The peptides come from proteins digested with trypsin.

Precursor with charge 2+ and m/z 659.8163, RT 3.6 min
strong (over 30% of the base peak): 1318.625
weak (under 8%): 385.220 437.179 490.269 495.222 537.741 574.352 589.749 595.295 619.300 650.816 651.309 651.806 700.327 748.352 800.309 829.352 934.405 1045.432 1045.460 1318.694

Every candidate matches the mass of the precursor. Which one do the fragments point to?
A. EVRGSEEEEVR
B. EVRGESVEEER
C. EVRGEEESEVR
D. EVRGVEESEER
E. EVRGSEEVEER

The answer is C. b and y ion matches: 4 for A, 4 for B, 9 for C, 3 for D and 3 for E.

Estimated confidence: 0.99
Identified fragments: {"b3": 385.220, "y4": 490.269, "y10 2+": 595.295, "y5": 619.300, "precursor-H2O 2+": 650.816, "precursor-NH3 2+": 651.309, "precursor-NH3 2+ isotope": 651.806, "b6": 700.327, "y6": 748.352, "b7": 829.352, "y8": 934.405, "b9": 1045.432, "precursor": 1318.625}